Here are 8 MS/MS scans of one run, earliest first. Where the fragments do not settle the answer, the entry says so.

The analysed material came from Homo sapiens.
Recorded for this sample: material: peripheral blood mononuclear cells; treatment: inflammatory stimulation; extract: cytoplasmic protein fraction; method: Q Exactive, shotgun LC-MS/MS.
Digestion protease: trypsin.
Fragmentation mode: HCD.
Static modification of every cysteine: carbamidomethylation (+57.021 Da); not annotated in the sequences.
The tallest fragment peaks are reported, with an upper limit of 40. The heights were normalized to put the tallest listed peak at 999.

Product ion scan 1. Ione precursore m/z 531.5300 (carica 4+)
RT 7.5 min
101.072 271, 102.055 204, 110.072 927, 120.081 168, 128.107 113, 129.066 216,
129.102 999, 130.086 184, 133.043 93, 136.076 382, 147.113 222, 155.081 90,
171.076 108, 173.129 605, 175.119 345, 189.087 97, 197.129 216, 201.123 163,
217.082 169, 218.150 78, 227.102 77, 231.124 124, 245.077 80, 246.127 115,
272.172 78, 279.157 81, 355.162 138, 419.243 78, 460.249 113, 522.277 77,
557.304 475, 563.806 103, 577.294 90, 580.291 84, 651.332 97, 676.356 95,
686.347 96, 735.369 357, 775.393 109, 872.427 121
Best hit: TVKHGAGAEISTVHPEQYAK
Certainty: fairly high, 90%
Peak identities: 147.113: y1; 218.150: y2; 735.369: y6; 872.427: y7; 580.291: y10^2; 201.123: b2; 129.102: y1-18; 130.086: y1-17; 173.129: a2; 355.162: int PEQ; 101.072: immonium Q; 102.055: immonium E; 110.072: immonium H; 136.076: immonium Y

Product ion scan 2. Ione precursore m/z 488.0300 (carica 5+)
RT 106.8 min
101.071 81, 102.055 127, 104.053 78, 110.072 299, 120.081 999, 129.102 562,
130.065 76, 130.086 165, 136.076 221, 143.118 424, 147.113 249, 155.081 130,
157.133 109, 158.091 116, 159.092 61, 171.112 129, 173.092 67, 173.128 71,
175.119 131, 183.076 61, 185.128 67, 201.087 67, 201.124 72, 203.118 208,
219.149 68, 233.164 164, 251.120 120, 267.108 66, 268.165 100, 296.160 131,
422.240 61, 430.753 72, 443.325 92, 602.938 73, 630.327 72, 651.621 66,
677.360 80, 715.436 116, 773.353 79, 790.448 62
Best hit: EAIAVFMEHSFKDENHEFQK
Certainty: fairly high, 90%
Peak identities: 147.113: y1; 422.240: y3; 773.353: y12^2; 651.621: y15^3; 201.087: b2; 129.102: y1-18; 130.086: y1-17; 183.076: b2-18; 296.160: b3-18; 102.055: a1; 173.092: a2; 143.118: int AV-28; 157.133: int AI-28; 171.112: int AV; 185.128: int AI; 267.108: int EH; 101.071: immonium Q; 104.053: immonium M; 110.072: immonium H; 120.081: immonium F

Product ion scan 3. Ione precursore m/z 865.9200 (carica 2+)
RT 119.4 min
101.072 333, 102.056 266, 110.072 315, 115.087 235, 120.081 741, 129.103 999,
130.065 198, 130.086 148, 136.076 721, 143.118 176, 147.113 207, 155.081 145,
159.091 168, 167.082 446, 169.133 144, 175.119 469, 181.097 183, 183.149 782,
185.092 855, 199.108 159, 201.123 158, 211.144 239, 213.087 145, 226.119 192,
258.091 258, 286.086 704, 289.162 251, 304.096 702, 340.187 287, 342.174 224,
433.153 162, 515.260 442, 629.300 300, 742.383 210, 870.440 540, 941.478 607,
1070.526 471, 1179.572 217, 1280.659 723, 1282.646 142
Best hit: [Carbamyl]-EMFPIEAGAINPENR
Certainty: fairly high, 90%
Peak identities: 175.119: y1; 289.162: y2; 515.260: y4; 629.300: y5; 742.383: y6; 870.440: y8; 941.478: y9; 1070.526: y10; 1280.659: y12; 304.096: b2; 286.086: b2-18; 433.153: b3-18; 183.149: int PI-28; 211.144: int PI; 340.187: int PIE; 102.056: immonium E; 120.081: immonium F

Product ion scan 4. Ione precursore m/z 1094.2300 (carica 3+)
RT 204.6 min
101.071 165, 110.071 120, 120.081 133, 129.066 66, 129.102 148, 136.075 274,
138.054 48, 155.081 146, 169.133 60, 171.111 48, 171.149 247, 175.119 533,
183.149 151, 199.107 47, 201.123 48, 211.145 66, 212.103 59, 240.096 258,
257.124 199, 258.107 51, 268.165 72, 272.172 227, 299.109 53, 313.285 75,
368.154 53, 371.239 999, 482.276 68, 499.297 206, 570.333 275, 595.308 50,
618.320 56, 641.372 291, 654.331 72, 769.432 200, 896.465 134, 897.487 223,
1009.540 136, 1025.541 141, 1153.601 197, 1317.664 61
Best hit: GPLGLTDLELAQQLQQEEYQQQQAAQPVR with an M+1 precursor
Certainty: fairly high, 90%
Peak identities: 175.119: y1; 371.239: y3; 499.297: y4; 570.333: y5; 641.372: y6; 769.432: y7; 897.487: y8; 1025.541: y9; 1153.601: y10; 155.081: b2; 268.165: b3; 896.465: b9; 1009.540: b10; 482.276: y4-17; 171.111: int LG; 183.149: int PL-28; 211.145: int PL; 240.096: int QE-18; 257.124: int QQ; 258.107: int QE; 101.071: immonium Q; 136.075: immonium Y

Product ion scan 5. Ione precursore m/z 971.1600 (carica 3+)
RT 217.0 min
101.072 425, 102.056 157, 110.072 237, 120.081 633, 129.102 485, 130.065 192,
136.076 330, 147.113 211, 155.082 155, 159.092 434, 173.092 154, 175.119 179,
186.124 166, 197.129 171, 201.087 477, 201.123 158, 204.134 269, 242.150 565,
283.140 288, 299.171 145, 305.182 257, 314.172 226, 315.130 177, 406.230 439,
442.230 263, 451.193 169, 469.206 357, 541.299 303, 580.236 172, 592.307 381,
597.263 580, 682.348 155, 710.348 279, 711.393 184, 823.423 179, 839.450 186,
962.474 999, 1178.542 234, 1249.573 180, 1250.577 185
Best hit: AEIQVGLQPGQGEQLLASEPSWWTTGK with an M+1 precursor
Certainty: fairly high, 90%
Peak identities: 147.113: y1; 204.134: y2; 305.182: y3; 406.230: y4; 592.307: y5; 962.474: y8; 1178.542: y10; 1249.573: y11; 201.087: b2; 314.172: b3; 442.230: b4; 541.299: b5; 711.393: b7; 839.450: b8; 129.102: y1-18; 186.124: y2-18; 173.092: a2; 155.082: int PG; 242.150: int IQ; 283.140: int QPG; 299.171: int GLQ; 315.130: int QGE; 469.206: int PGQGE; 597.263: int PGQGEQ; 101.072: immonium Q; 102.056: immonium E; 159.092: immonium W; 1250.577: y11+i

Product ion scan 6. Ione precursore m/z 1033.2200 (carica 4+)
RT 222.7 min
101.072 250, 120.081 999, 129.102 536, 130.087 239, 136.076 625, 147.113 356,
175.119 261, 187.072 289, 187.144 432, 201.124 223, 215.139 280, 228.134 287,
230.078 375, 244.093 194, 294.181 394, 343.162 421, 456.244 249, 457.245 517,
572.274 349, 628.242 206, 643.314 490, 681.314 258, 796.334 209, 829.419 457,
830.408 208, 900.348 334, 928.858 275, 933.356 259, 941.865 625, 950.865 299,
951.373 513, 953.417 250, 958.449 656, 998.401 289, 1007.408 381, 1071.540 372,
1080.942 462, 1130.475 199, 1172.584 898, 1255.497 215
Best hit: DQGSRHDSEQDNSDNNTIFVQGLGEN[Deamidated]VTIESVADYFK
Certainty: low, 40%
Runners-up: DQGSRHDSEQDNSDNNTIFVQGLGENVTIESVADYFK with an M+1 precursor - very low, 35%; DQGSRHDSEQDNSDNNTIFVQ[Deamidated]GLGENVTIESVADYFK - very low, 20%
Peak identities (first sequence): 147.113: y1; 294.181: y2; 457.245: y3; 572.274: y4; 643.314: y5; 829.419: y7; 958.449: y8; 1071.540: y9; 1172.584: y10; 244.093: b2; 681.314: b6; 796.334: b7; 1255.497: b11; 628.242: b11^2; 900.348: b16^2; 950.865: b17^2; 1007.408: b18^2; 1080.942: b19^2; 1130.475: b20^2; 129.102: y1-18; 130.087: y1-17; 941.865: b17-18^2; 998.401: b18-18^2; 187.072: int GE; 187.144: int TI-28; 201.124: int VT; 215.139: int TI; 228.134: int VQ; 230.078: int DN; 101.072: immonium Q; 120.081: immonium F; 136.076: immonium Y; 951.373: b17^2+i

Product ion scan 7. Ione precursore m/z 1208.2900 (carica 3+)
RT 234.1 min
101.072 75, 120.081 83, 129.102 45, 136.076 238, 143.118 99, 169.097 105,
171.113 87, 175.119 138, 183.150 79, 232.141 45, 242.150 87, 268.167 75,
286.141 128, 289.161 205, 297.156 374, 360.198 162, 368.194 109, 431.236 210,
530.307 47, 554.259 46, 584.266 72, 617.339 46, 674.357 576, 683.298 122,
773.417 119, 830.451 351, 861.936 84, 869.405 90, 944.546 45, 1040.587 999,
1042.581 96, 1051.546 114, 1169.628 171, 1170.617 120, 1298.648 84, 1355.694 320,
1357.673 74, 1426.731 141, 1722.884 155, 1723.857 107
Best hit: GLDYYTGVIYEAVLLQTPAQAGEEPLGVGSVAAGGR with an M+1 precursor
Certainty: fairly high, 90%
Peak identities: 175.119: y1; 232.141: y2; 289.161: y3; 360.198: y4; 431.236: y5; 530.307: y6; 617.339: y7; 674.357: y8; 830.451: y10; 1040.587: y12; 1169.628: y13; 1355.694: y15; 1426.731: y16; 1722.884: y19; 861.936: y19^2; 171.113: b2; 286.141: b3; 869.405: b8; 143.118: a2; 169.097: int PA; 242.150: int LQ; 268.167: int PLG; 297.156: int PAQ; 368.194: int PAQA; 554.259: int PAQAGE; 101.072: immonium Q; 136.076: immonium Y

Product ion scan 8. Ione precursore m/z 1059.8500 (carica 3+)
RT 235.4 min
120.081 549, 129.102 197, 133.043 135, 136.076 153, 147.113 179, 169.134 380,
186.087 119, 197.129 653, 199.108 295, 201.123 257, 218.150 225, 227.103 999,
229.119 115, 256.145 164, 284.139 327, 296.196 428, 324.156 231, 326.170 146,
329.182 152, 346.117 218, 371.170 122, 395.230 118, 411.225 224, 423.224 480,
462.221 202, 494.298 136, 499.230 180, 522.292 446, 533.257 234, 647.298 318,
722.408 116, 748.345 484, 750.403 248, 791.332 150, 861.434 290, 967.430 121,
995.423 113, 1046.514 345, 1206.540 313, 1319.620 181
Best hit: DLPEPVVPWSQYEGFLLCGQLTNADEAK with an M+1 precursor
Certainty: fairly high, 90%
Peak identities: 147.113: y1; 218.150: y2; 462.221: y4; 533.257: y5; 647.298: y6; 324.156: y6^2; 748.345: y7; 861.434: y8; 1046.514: y10; 1206.540: y11; 1319.620: y12; 229.119: b2; 326.170: b3; 750.403: b7; 129.102: y1-18; 329.182: y3-18; 201.123: a2; 722.408: a7; 169.134: int PV-28; 186.087: int GQ; 197.129: int PV; 199.108: int PE-28; 227.103: int PE; 256.145: int PW-28; 284.139: int PW; 296.196: int PVV; 346.117: int CGQ; 371.170: int PWS; 423.224: int PEPV; 499.230: int PWSQ; 522.292: int PEPVV; 791.332: int PWSQYE; 120.081: immonium F; 133.043: immonium C(cam); 136.076: immonium Y